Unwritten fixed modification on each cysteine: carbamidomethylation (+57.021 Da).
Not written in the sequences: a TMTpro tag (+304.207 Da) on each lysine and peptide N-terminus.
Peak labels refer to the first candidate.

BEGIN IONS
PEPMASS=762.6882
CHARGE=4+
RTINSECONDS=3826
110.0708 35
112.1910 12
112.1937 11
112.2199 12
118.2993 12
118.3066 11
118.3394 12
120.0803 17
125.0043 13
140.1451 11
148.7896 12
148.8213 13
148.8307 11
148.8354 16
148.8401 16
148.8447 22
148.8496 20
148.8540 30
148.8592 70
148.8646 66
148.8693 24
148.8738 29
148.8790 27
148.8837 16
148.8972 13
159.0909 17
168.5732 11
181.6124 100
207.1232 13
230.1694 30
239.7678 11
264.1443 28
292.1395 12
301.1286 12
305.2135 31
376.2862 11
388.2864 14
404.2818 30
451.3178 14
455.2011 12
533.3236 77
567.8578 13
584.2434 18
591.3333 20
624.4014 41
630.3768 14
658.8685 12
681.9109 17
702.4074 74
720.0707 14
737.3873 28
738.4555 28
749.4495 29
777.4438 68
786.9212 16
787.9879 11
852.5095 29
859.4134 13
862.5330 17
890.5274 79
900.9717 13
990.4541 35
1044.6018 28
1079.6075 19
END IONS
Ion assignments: 451.3178 y1+; 702.4074 y4+; 567.8578 y5++; 624.4014 y6++; 681.9109 y7++; 738.4555 y8++; 787.9879 y9++; 852.5095 y10++; 1079.6075 y14++; 720.0707 y14+++; 404.2818 b1+; 533.3236 b2+; 630.3768 b3+; 777.4438 b4+; 890.5274 b5+; 1044.6018 b7+; 591.3333 b8++; 737.3873 b10++; 786.9212 b11++; 900.9717 b13++; 376.2862 a1+; 749.4495 a4+; 862.5330 a5+; 292.1395 internal PGH; 301.1286 internal HY; 455.2011 internal PGHY; 584.2434 internal PGHYE; 110.0708 H immonium; 120.0803 F immonium; 305.2135 tag ion
Match: VEPFLPGHYEVLDLKPN[-17.0265]GK
Confidence: 0.70
Precursor neutral mass: 3046.724 Da

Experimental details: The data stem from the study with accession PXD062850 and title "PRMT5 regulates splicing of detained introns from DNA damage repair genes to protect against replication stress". This sample is of Homo sapiens origin. Conditions of this sample: material: Merkel cell carcinoma cells. Protein digestion was performed with trypsin. Note that the data were acquired on Orbitrap Eclipse with HCD fragmentation.